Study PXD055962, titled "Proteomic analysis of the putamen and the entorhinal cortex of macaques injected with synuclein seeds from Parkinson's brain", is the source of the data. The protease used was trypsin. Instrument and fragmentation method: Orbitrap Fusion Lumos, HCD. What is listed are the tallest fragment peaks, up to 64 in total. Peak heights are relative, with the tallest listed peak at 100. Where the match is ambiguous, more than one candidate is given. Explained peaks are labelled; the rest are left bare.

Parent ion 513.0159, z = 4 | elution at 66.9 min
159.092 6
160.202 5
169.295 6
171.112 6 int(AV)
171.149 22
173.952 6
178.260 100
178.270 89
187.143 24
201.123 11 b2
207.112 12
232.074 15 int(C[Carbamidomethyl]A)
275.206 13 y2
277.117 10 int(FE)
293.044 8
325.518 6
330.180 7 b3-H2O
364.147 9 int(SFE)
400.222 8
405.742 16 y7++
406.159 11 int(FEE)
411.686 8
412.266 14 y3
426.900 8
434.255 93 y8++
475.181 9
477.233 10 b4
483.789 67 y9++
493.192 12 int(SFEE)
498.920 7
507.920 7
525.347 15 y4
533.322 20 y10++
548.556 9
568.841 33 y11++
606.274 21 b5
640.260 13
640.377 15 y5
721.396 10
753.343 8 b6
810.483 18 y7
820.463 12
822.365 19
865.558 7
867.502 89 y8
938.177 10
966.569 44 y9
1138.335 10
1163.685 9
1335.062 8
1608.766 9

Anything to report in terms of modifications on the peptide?
Yes, specifically carbamidomethylation on C7.

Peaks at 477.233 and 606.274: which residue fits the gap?
Subtraction gives 129.041, which matches the residue mass of glutamate (E) (129.043).

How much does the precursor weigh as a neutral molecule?
(m/z − 1.00728) × 4 = 2048.034 Da.

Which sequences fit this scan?
- ISFEEFC[Carbamidomethyl]AVVGGLDIHKK, probability 0.99

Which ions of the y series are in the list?
y2, y3, y4, y5, y7, y8, y9, y10 and y11.

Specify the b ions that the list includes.
b2, b4, b5 and b6.

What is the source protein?
Protein phosphatase 3 regulatory subunit B, alpha (PPP3R1, A0A2I3LGY3, Papio anubis), residues 167 to 184.